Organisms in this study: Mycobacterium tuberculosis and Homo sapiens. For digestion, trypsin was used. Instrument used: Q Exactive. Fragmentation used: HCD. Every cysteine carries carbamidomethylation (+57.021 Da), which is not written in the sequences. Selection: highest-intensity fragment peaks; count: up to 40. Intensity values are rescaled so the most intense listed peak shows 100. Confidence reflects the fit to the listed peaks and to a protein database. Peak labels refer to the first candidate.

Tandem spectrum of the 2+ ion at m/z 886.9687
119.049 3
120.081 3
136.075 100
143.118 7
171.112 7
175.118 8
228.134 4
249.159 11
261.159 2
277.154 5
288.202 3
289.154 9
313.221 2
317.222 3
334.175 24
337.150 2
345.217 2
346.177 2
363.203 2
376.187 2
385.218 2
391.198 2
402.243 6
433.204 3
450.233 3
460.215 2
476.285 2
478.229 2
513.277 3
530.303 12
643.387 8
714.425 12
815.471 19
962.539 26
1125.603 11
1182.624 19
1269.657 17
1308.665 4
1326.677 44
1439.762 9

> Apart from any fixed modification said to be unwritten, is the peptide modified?
No reportable modification.

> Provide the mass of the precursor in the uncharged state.
Computed: 1771.923 Da. Method: (m/z − 1.00728) × 2.

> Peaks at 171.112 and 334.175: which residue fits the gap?
The peaks are 163.063 apart, matching tyrosine (Y) with residue mass 163.063.

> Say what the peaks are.
175.118 y1+ +R
288.202 y2+ +L
402.243 y3+ +N
530.303 y4+ +Q
643.387 y5+ +I
714.425 y6+ +A
815.471 y7+ +T
962.539 y8+ +F
1125.603 y9+ +Y
1182.624 y10+ +G
1269.657 y11+ +S
1326.677 y12+ +G
1439.762 y13+ +L
171.112 b2+ +GL
334.175 b3+ +Y
385.218 y3-NH3+
513.277 y4-NH3+
1308.665 y12-H2O+
143.118 a2+
228.134 internal NL
249.159 internal LY-CO
277.154 internal LY
120.081 immonium F
136.075 immonium Y

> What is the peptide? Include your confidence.
1. GLYLGSGYFTAIQNLR - 0.99

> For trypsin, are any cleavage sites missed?
No.

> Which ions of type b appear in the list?
b2 and b3.

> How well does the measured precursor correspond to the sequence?
m/z (calc) = 886.9701; error = -1.6 ppm.

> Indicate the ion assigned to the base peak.
What appears at m/z 136.075 is immonium Y, namely the immonium ion of tyrosine.